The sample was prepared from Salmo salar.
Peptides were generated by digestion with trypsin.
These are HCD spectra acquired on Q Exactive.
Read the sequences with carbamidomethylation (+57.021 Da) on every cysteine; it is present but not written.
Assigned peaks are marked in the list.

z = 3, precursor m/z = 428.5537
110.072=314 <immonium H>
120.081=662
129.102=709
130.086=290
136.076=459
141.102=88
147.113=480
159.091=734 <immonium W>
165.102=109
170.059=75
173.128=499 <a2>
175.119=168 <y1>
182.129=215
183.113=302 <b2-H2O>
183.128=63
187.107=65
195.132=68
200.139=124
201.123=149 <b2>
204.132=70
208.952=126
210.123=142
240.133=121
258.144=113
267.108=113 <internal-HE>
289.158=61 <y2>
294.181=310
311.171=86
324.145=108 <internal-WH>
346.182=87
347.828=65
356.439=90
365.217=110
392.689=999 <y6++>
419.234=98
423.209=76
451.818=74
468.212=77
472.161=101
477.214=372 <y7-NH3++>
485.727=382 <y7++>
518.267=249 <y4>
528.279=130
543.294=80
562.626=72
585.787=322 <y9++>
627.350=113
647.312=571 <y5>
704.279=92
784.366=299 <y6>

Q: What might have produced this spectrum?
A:
  ISLWHEQTNR 0.99

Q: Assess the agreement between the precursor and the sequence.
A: Calc. m/z 428.5546, error -2.0 ppm.

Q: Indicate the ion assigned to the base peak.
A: What appears at m/z 392.689 is y6++, namely the last 6 residues (HEQTNR), charge 2+.

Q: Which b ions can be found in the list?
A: b2.